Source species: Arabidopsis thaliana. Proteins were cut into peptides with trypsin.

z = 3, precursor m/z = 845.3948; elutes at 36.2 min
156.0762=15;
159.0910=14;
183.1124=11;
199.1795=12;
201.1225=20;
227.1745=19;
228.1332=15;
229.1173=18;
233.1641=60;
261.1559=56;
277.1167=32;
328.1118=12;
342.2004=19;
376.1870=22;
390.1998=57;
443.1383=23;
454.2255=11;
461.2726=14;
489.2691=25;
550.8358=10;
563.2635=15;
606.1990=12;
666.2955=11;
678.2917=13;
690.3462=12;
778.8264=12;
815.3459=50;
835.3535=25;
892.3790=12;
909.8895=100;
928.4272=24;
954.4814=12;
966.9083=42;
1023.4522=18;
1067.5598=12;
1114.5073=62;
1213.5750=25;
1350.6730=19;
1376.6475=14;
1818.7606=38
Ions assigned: 563.2635 = y4, 678.2917 = y5, 815.3459 = y6, 928.4272 = y7, 1114.5073 = y8, 1213.5750 = y9, 1376.6475 = y10, 1818.7606 = y14, 909.8895 = y14++, 966.9083 = y15++, 1023.4522 = y16++, 261.1559 = b2, 390.1998 = b3, 489.2691 = b4, 233.1641 = a2, 461.2726 = a4, 201.1225 = internal-EV-CO, 228.1332 = internal-LN, 229.1173 = internal-EV, 277.1167 = internal-FE, 328.1118 = internal-PDD, 342.2004 = internal-EVL, 376.1870 = internal-FEV, 443.1383 = internal-PDDD, 606.1990 = internal-PDDDY, 159.0910 = Imm-W
Top hit: IFEVLNPDDDYVWIHDYHLM 0.99
Modified residues: none
Precursor mass error: +0.1 ppm
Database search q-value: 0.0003
Cleavage: one end was not made by the enzyme